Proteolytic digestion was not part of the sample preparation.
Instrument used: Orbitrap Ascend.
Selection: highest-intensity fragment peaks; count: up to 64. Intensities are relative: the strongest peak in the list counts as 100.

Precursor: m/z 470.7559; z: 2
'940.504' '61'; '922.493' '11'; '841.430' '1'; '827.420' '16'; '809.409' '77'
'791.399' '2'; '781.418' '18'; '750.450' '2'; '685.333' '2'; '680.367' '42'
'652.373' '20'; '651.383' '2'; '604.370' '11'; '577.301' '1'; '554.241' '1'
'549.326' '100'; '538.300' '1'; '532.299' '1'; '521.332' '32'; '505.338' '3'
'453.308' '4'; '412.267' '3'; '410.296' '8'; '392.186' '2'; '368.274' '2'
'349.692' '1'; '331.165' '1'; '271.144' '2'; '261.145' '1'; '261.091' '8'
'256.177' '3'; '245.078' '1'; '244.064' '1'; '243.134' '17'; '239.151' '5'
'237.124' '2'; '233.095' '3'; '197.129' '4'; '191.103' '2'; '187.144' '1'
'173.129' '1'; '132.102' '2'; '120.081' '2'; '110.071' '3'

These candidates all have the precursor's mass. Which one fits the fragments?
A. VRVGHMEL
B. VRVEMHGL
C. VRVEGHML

Answer: A (VRVGHMEL).

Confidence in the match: very strong, 99%
Peaks accounted for: immonium H at 110.071; y1 at 132.102; internal ME-CO at 233.095; b2-NH3 at 239.151; y2-H2O at 243.134; b2 at 256.177; internal ME at 261.091; y2 at 261.145; y3 at 392.186; b4 at 412.267; a5 at 521.332; b5-NH3 at 532.299; b5 at 549.326; a6 at 652.373; b6 at 680.367; y6 at 685.333; a7 at 781.418; b7-H2O at 791.399; b7 at 809.409; y7 at 841.430; parent at 940.504